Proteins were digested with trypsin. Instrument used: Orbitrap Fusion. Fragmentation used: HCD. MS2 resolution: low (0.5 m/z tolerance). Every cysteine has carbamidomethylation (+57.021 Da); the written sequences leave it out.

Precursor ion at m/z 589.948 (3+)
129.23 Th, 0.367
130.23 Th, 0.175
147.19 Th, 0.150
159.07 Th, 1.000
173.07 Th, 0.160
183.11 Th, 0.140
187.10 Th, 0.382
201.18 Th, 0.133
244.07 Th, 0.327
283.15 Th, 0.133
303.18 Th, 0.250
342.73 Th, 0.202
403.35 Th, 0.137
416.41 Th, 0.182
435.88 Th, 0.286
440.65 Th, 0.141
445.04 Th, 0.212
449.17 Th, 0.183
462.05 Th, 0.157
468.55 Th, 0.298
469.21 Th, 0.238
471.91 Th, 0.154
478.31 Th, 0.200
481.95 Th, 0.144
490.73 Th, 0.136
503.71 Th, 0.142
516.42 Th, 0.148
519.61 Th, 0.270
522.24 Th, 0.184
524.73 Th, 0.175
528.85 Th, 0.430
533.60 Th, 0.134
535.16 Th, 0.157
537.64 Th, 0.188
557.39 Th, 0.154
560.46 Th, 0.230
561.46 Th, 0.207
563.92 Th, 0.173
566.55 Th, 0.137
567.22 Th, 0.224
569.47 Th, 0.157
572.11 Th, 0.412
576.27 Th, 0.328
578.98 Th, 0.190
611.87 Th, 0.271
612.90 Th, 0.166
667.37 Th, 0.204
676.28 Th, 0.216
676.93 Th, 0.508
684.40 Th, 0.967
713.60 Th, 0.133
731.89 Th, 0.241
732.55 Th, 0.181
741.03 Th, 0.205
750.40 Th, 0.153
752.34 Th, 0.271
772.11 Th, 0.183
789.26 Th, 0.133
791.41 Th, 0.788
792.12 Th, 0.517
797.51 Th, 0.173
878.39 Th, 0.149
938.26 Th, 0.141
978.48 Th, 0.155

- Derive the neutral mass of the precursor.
  First m/z − 1.00728, then × 3: 1766.822 Da.

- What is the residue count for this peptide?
  The peptide has 15 residues.

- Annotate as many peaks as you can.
  147.19 y1
244.07 y2
684.40 y6
435.88 y7²⁺
611.87 y10²⁺
676.28 y11²⁺
741.03 y12²⁺
791.41 y13²⁺
187.10 b2
129.23 y1-H2O
667.37 y6-NH3 or y11-H2O²⁺
159.07 immonium W

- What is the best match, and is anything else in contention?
  DATEETHNWPTNKPK (very strong, 99%)

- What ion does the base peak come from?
  The peak at m/z 159.07 belongs to immonium W, i.e. the immonium ion of tryptophan.

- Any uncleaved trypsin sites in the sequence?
  No, none.

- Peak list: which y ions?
  y1, y2, y6, y7, y10, y11, y12 and y13.